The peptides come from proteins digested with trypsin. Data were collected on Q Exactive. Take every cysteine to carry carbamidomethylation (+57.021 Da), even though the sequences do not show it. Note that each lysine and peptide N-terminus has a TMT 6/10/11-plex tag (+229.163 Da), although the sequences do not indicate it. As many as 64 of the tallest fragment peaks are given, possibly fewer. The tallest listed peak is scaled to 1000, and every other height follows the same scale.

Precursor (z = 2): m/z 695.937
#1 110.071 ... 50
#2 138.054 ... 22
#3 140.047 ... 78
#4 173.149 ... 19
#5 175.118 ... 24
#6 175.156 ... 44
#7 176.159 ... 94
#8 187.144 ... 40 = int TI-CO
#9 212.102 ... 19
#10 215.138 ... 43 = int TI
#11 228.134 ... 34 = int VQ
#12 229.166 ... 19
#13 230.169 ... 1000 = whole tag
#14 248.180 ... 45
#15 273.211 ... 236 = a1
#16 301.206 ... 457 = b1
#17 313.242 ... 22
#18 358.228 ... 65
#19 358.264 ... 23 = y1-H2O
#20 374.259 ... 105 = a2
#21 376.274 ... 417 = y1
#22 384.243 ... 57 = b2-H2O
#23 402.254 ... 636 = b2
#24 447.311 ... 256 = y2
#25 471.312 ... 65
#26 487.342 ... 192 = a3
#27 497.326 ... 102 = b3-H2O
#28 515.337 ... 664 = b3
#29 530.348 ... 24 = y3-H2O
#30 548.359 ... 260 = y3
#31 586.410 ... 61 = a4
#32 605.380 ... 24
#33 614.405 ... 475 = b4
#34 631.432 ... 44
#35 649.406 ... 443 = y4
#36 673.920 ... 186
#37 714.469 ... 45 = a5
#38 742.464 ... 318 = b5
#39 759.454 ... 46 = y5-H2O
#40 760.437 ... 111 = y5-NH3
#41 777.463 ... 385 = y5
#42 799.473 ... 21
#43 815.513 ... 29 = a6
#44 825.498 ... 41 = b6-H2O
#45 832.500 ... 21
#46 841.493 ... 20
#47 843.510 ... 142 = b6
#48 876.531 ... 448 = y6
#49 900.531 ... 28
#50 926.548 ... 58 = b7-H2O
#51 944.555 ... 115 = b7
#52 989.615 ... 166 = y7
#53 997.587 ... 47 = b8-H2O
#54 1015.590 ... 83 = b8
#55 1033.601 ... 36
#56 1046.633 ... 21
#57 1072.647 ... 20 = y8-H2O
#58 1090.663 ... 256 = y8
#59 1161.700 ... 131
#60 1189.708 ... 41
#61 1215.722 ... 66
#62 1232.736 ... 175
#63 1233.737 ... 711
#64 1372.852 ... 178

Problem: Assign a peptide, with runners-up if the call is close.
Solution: ATIVQTTAK
Match confidence: 99%
Competing matches: none in contention

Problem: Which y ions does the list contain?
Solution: y1, y2, y3, y4, y5, y6, y7 and y8.

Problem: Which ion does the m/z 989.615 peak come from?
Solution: That peak, m/z 989.615, is y7: the last 7 residues (IVQTTAK), charge 1+.

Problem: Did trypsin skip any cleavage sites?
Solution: None present.